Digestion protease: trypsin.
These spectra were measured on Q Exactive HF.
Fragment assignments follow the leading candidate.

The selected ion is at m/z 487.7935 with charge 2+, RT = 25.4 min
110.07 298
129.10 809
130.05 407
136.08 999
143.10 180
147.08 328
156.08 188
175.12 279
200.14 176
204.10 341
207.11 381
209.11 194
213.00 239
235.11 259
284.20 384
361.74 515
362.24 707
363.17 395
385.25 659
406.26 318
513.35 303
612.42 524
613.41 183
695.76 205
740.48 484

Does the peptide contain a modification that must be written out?
No modification to report.

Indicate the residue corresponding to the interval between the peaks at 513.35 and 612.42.
The step is 99.07; valine (V) has residue mass 99.07 and matches it.

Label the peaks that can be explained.
ion	m/z
y(1)	175.12
y(3)	385.25
y(4)	513.35
y(5)	612.42
y(6)	740.48
y(7)^2	406.26
b(2)	235.11
b(3)	363.17
a(2)	207.11
imm Y	136.08

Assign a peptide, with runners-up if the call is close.
1. YAQVKPIR | 99%